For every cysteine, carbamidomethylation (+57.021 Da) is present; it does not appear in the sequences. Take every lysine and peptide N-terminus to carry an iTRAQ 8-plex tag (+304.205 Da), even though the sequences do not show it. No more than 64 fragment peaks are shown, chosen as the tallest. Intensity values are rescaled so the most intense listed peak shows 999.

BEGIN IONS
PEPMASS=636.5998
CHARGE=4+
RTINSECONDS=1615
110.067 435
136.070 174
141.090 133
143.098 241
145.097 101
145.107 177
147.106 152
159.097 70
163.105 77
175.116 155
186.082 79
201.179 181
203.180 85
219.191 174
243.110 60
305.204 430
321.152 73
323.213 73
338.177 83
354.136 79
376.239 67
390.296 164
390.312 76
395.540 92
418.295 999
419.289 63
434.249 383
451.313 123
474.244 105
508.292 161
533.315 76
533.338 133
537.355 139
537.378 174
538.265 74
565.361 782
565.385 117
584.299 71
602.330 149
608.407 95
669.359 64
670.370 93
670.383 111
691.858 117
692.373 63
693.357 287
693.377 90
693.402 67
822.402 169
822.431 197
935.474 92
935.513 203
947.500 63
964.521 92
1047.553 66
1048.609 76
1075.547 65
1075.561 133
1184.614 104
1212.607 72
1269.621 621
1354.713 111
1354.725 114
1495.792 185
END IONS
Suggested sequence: EVHYNQHGLLLLEGQGIYR (0.99)
PTMs: only the fixed ones
Elemental formula: C108[13C]7H179N32[15N]O32
Precursor mass error: +4.0 ppm
Share of listed intensity explained: 29%
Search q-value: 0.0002
Source protein: Cupin type-2 domain-containing protein (Ahy_B01g053506, A0A445ARW1)
Organism: Arachis hypogaea
Observed mass: 2542.370 Da
Order not shown by the fragments: Y4-N5, G14-Q15, G16-I17
Peaks accounted for: 175.116 -> y1; 338.177 -> y2; 508.292 -> y4; 693.377 -> y6; 822.402 -> y7; 935.513 -> y8; 434.249 -> b1; 533.315 -> b2; 670.383 -> b3; 947.500 -> b5; 474.244 -> b5²⁺; 1075.547 -> b6; 1212.607 -> b7; 1269.621 -> b8; 691.858 -> b9²⁺; 1495.792 -> b10; 321.152 -> y2-NH3; 1047.553 -> a6; 1184.614 -> a7; 243.110 -> GQG internal

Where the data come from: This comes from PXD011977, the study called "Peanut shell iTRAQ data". Taxon: Arachis hypogaea. Recorded for this sample: run type: fraction series; material: shell; extract: high-pH reversed-phase peptide fraction; itraq channels: mixed treatment conditions. Proteins were cut into peptides with trypsin. The instrument in this experiment was TripleTOF 5600.